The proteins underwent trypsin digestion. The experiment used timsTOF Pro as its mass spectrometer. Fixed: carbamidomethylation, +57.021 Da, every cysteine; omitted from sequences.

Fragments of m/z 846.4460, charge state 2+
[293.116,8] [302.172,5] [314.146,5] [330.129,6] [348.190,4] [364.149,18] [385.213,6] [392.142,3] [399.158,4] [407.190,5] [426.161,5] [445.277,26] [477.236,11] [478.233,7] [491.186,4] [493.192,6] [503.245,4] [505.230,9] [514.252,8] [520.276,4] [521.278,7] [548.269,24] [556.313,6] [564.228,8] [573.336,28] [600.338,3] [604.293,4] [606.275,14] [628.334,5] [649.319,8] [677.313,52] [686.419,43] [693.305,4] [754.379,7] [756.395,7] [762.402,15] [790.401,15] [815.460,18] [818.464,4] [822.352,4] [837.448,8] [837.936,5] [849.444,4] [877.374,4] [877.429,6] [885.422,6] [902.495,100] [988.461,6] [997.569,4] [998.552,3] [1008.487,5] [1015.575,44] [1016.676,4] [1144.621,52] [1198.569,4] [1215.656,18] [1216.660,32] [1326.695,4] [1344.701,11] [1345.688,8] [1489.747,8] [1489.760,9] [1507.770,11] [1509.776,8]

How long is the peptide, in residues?
Its length is 15 residues.

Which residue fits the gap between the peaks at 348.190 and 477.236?
With a residue mass of 129.043, glutamate (E) matches the gap of 129.046.

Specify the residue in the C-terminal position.
Lysine, i.e. K.

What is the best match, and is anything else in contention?
AIYEAELSELQGQIK
Confidence: 99%

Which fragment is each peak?
int QGQ at 314.146, int EAE at 330.129, b3 at 348.190, int YEA at 364.149, y4 at 445.277, b4 at 477.236, int YEAE at 493.192, a5 at 520.276, b5 at 548.269, y5-NH3 at 556.313, y5 at 573.336, a6 at 649.319, b6 at 677.313, y6 at 686.419, y13²⁺ at 754.379, a7 at 762.402, b7 at 790.401, y7 at 815.460, prec-H2O²⁺ at 837.448, prec-NH3²⁺ at 837.936, b8 at 877.429, y8 at 902.495, b9-H2O at 988.461, y9-H2O at 997.569, y9-NH3 at 998.552, y9 at 1015.575, y10 at 1144.621, y11 at 1215.656, y12-H2O at 1326.695, y12 at 1344.701, y13-H2O at 1489.760, y13 at 1507.770